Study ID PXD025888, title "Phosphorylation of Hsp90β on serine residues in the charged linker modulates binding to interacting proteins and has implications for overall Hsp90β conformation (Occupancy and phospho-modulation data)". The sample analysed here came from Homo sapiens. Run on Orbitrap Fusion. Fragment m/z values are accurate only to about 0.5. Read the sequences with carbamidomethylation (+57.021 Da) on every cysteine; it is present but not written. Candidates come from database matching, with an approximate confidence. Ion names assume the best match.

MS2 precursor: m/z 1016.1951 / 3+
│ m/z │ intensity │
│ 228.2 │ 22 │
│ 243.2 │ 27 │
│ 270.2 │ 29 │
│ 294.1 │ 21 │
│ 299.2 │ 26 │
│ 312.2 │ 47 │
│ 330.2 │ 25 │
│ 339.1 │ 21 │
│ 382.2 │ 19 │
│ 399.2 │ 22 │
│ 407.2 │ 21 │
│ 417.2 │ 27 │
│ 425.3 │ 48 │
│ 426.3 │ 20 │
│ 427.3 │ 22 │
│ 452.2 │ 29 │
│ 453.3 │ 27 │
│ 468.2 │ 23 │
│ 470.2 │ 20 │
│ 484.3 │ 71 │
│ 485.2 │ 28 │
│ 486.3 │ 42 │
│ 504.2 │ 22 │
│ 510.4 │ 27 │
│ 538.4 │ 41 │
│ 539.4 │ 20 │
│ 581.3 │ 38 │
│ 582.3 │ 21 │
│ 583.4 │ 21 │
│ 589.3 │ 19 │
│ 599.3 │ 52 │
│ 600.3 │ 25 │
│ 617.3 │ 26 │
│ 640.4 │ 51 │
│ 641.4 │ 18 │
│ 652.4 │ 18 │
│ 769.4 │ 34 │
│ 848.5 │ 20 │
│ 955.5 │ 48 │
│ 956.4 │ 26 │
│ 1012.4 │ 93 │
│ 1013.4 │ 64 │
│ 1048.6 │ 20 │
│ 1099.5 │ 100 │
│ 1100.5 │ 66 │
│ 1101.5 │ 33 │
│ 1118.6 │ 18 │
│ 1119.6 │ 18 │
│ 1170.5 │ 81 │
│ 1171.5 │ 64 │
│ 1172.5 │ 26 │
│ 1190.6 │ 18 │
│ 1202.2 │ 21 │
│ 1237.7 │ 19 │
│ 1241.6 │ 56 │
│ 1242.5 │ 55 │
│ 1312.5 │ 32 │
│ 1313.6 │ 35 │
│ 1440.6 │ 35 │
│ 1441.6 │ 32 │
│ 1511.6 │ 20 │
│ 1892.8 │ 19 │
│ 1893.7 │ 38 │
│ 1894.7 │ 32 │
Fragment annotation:
mz,ion
299.2,y3+
427.3,y5+
484.3,y6+
640.4,y8+
769.4,y9+
955.5,y11+
1012.4,y12+
1099.5,y13+
1170.5,y14+
1241.6,y15+
1312.5,y16+
1440.6,y18+
1511.6,y19+
1892.8,y24+
417.2,b4+
504.2,b5+
617.3,b6+
270.2,b3-H2O+
399.2,b4-H2O+
486.3,b5-H2O+
599.3,b6-H2O+
589.3,a6+
485.2,y6+ M+1
600.3,b6-H2O+ M+1
641.4,y8+ M+1
956.4,y11+ M+1
1013.4,y12+ M+1
1100.5,y13+ M+1
1171.5,y14+ M+1
1242.5,y15+ M+1
1441.6,y18+ M+1
ID: SSLESIPLTLLPAAAAAGAAAASGGEEGVGGAGGR(+10.01)
Confidence: very strong
Modifications: a heavy SILAC label on R35
Theoretical neutral mass: 3045.5606 Da
Matched intensity: 60%
Bonds covered: 17 of 34
Taxon: Homo sapiens